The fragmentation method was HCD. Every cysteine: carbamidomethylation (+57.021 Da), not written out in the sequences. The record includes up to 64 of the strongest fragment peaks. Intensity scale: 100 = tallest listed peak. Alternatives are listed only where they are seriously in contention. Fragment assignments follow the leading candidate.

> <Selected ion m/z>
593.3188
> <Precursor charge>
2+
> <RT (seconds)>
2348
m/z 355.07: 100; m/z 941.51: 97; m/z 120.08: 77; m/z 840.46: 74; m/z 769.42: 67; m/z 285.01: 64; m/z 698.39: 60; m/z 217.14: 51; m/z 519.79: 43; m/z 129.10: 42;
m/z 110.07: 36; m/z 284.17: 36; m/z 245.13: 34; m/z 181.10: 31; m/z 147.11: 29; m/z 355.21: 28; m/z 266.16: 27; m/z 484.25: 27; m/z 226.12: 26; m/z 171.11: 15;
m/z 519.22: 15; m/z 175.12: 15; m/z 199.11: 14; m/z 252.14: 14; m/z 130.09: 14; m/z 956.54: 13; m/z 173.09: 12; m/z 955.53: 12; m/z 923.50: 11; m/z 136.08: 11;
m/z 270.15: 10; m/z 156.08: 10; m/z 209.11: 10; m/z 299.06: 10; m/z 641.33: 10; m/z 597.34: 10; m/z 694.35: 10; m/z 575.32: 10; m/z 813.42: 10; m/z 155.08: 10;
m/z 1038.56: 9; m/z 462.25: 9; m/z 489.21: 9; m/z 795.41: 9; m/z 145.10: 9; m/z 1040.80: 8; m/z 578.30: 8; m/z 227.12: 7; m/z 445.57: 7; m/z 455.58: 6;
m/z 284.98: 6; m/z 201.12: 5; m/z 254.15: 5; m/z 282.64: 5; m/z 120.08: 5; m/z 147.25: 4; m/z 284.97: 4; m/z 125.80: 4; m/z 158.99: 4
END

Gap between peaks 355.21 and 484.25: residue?
The residue mass of glutamate (E) is 129.04, which matches the gap of 129.04.

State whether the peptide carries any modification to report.
No.

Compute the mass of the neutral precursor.
Applying (m/z − 1.00728) × 2 yields 1184.623 Da.

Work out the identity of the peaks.
147.11 [y1], 284.17 [y2], 355.21 [y3], 484.25 [y4], 597.34 [y5], 698.39 [y6], 769.42 [y7], 840.46 [y8], 941.51 [y9], 1038.56 [y10], 519.79 [y10(2+)], 245.13 [b2], 129.10 [y1-18], 130.09 [y1-17], 266.16 [y2-18], 923.50 [y9-18], 462.25 [y9-18(2+)], 227.12 [b2-18], 813.42 [b8-18], 217.14 [a2], 145.10 [internal-TA-28], 155.08 [internal-TA-18], 171.11 [internal-PT-28], 173.09 [internal-TA], 181.10 [internal-PT-18], 199.11 [internal-PT], 209.11 [internal-AH], 252.14 [internal-PTA-18], 270.15 [internal-PTA], 110.07 [imm. H], 120.08 [imm. F]

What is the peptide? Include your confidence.
FPTAATLEAHK
Confidence: very high, 99%

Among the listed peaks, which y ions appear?
y1, y2, y3, y4, y5, y6, y7, y8, y9 and y10.

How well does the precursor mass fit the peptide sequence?
The computed m/z is 593.3168; the error is therefore +3.4 ppm.

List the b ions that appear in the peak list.
b2.

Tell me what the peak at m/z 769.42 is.
m/z: 769.42 | Ion: y7 | Description: the last 7 residues (ATLEAHK), charge 1+